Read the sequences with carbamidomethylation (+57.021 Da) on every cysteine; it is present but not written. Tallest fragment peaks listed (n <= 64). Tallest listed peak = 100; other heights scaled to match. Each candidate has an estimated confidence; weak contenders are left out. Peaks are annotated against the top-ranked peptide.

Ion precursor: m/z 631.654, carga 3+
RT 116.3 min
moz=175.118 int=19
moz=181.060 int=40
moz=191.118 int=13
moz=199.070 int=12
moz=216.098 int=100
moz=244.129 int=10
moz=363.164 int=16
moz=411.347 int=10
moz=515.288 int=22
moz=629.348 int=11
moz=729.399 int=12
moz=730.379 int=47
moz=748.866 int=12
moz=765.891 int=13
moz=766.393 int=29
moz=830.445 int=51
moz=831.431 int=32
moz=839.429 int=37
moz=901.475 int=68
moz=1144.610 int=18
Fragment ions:
  175.118 y1
  199.070 b2-NH3
  216.098 b2
  244.129 int DK
  363.164 b3
  515.288 y9²⁺
  629.348 y11²⁺
  729.399 y6
  730.379 y13²⁺
  765.891 y14²⁺
  830.445 y7
  839.429 y15²⁺
  901.475 y8
  1144.610 y10
Best candidate: SQFASDLDKATQNQLAR
Est. probability: 99%
Close rivals: none found
PTMs: none; Chemical formula: C79H129N25O29; Calculated monoisotopic mass: 1891.9388 Da; Specificity: one end was not made by the enzyme

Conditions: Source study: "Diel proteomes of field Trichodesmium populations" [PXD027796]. Sample conditions: organism: Trichodesmium; material: colonies of mixed morphology; setting: open ocean surface, subtropical Atlantic; extract: SDS protein extract, tryptic digest. Protease for the digest: trypsin. The instrument was Q Exactive HF.